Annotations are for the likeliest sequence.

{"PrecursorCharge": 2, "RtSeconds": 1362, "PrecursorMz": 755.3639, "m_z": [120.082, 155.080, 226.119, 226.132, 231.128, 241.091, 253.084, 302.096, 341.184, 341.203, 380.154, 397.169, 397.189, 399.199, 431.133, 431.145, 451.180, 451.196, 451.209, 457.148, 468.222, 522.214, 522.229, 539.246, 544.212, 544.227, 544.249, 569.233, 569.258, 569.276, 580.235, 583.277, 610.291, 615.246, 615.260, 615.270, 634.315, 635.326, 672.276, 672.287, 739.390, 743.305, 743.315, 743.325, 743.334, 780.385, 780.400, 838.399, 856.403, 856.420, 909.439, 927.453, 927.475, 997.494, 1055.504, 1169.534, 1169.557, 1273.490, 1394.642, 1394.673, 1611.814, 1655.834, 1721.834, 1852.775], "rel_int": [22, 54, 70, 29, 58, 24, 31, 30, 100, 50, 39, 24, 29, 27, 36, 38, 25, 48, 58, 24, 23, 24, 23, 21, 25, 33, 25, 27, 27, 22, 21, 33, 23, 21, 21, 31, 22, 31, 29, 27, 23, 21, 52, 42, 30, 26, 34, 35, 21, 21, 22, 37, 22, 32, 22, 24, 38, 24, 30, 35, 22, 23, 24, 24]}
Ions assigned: 341.184 = y(4), 583.277 = y(7), 1394.673 = y(16), 302.096 = b(3), 431.145 = b(4), 544.227 = b(5), 615.260 = b(6), 672.287 = b(7), 743.325 = b(8), 856.403 = b(9), 927.453 = b(10), 1055.504 = b(12), 1169.534 = b(13), 1394.642 = b(16), 226.119 = y(3)-H2O, 838.399 = b(9)-H2O, 909.439 = b(10)-H2O
First choice: DGEELAGAIAAGNPGAP
Match probability: 0.99
Modified residues: none; Theoretical neutral mass: 1508.7107 Da; Precursor error: +1.7 ppm; Source protein: GH3 domain-containing protein (GHDC, Q8N2G8); Protein positions: 216-232; Neutral mass: 1508.713 Da

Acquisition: Organism of origin: Homo sapiens. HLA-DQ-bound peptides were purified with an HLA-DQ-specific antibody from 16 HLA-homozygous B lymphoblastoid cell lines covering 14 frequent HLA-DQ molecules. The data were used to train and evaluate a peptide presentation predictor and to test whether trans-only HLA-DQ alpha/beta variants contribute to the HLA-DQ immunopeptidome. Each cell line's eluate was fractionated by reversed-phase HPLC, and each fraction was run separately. Conditions of this sample: run type: fraction series; strain: IHW09090; material: HLA-homozygous B lymphoblastoid cells; medium: RPMI with 15% fetal bovine serum and sodium pyruvate; extract: HLA-DQ-bound peptides (SPVL3 antibody affinity eluate); fraction: RP-HPLC fraction 20. Enzyme: none (no digestion step). For these measurements the instrument was TripleTOF 5600.